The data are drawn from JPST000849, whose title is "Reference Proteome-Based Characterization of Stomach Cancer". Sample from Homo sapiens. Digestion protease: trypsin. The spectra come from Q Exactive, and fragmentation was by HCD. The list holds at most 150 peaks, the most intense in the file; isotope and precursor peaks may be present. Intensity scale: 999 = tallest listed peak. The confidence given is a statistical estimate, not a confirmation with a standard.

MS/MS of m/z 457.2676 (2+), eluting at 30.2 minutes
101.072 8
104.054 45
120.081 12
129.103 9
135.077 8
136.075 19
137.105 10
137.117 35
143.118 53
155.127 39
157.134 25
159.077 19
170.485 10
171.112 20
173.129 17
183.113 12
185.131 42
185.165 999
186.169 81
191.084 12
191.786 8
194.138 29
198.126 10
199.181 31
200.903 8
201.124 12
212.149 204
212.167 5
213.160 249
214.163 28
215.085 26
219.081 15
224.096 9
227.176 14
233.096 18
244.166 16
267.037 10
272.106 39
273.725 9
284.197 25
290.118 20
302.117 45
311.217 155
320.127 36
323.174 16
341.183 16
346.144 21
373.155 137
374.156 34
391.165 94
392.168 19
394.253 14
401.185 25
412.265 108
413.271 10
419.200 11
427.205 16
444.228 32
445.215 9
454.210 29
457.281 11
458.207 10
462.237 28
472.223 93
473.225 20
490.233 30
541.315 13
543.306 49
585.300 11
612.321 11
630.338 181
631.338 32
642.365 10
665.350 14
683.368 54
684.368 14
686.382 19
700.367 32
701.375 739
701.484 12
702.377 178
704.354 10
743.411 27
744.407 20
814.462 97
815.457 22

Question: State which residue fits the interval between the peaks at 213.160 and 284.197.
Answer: With a residue mass of 71.037, alanine (A) matches the gap of 71.037.

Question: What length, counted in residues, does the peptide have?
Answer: A total of 9 residues.

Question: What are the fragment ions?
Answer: y1 at 155.127 | y2 at 212.149 | y3 at 311.217 | y4 at 412.265 | y5 at 543.306 | y6 at 630.338 | y7 at 701.375 | y8 at 814.462 | b2 at 213.160 | b3 at 284.197 | y1-H2O at 137.117 | y2-H2O at 194.138 | y4-H2O at 394.253 | y4-NH3^2 at 198.126 | y7-H2O at 683.368 | a2 at 185.165 | int. IA-CO at 157.134 | int. AS at 159.077 | int. TV-CO at 173.129 | int. TV-H2O at 183.113 | int. IA at 185.131 | int. SM-CO at 191.084 | int. TV at 201.124 | int. MT-H2O at 215.085 | int. SM at 219.081 | int. MT at 233.096 | int. ASM-H2O at 272.106 | int. ASM at 290.118 | int. SMT-H2O at 302.117 | int. SMT at 320.127 | int. ASMT at 391.165 | int. SMTV at 419.200 | imm(M) at 104.054 | a2+i at 186.169 | b2+i at 214.163 | int. ASMT+i at 392.168 | y4+i at 413.271 | y6+i at 631.338 | y7-H2O+i at 684.368 | y7+i at 702.377

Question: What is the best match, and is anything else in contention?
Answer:
  VIASMTVGK[Label:13C(6)15N(2)] (firm, 99%)